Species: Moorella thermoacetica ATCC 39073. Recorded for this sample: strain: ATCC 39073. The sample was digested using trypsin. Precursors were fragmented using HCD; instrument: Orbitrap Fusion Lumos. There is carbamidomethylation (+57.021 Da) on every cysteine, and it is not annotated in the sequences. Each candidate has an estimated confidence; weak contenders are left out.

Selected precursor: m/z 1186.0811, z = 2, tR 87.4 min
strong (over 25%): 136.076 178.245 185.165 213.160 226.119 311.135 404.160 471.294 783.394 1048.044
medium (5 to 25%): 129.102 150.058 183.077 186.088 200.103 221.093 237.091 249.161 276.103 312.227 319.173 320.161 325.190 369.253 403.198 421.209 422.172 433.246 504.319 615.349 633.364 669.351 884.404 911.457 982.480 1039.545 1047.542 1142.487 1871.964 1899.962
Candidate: IVVGYTYDGKPVTAGDLEAQGSM (90%)
Modified residues: none
Precursor mass error: +2.7 ppm
Precursor neutral mass: 2370.148 Da
Annotated peaks: b_2+ 213.16; a_2+ 185.17; immonium Y 136.08; y_4-H2O+ 404.16; y_4+ 422.17; b_4+ 369.25; int(VGY) 320.16; y_2+ 237.09; b_6+ 633.36; b_20++ 1039.55; int(VGYT) 421.21; y_1+ 150.06; b_8+ 911.46; b_3+ 312.23; b_6-H2O+ 615.35; y_3-H2O+ 276.10